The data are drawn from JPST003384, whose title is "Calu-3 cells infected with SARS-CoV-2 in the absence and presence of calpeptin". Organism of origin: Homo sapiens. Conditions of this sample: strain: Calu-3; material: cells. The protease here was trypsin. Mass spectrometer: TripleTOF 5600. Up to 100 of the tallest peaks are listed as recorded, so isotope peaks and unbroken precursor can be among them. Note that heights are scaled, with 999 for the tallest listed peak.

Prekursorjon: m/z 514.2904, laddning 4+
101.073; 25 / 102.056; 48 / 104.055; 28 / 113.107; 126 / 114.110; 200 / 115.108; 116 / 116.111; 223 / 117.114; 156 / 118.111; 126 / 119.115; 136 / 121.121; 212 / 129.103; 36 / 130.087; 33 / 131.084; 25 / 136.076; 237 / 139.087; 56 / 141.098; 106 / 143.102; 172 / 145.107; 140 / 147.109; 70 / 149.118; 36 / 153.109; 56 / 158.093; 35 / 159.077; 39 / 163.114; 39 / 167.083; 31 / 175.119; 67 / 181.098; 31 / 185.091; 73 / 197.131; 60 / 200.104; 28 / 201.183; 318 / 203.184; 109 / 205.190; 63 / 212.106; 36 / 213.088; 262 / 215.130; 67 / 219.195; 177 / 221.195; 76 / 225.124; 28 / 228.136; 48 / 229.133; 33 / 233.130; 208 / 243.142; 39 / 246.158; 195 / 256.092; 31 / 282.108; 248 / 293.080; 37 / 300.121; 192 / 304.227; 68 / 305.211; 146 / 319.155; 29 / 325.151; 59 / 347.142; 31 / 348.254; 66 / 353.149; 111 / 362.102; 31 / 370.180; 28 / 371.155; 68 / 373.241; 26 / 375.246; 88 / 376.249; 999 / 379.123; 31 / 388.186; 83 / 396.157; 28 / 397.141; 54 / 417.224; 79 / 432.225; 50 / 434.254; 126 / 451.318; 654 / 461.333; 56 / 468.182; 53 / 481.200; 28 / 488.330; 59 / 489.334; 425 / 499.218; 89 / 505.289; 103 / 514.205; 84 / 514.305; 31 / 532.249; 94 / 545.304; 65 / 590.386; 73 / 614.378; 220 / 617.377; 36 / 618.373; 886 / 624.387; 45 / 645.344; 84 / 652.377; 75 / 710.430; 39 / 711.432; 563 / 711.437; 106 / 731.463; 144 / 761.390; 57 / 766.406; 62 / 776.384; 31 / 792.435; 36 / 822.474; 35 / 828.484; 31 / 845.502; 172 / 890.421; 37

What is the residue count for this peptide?
It contains 13 residues.

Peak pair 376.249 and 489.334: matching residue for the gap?
gap=113.085; residue=leucine or isoleucine (L/I); residue mass=113.084

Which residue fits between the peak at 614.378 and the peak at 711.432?
A gap of 97.054 fits proline (P), residue mass 97.053.

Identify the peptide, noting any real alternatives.
(+304.21)-AIEINPDSAQPYK(+304.21)
Posterior probability: 99%

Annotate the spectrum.
b1 = 376.249; b3 = 618.373; y1 = 451.318; y3 = 711.432; b2 = 489.334; PD internal = 213.088; PDS-H2O internal = 282.108; imm Y = 136.076; reporter ion = 116.111; y2 = 614.378; reporter ion = 121.121; reporter ion = 114.110; PDS internal = 300.121; b5 = 845.502; reporter ion = 117.114; tag ion = 305.211; b4 = 731.463; reporter ion = 119.115; reporter ion = 118.111; reporter ion = 113.107; reporter ion = 115.108; a3 = 590.386; PD-CO internal = 185.091; PDSA internal = 371.155; a1 = 348.254; a2 = 461.333; IN internal = 228.136; imm E = 102.056; SA internal = 159.077; y4-NH3 = 822.474; b5-NH3 = 828.484; AQ internal = 200.104

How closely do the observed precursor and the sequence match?
The theoretical m/z is 514.2899, which gives an error of +1.0 ppm.

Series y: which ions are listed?
y1, y2 and y3.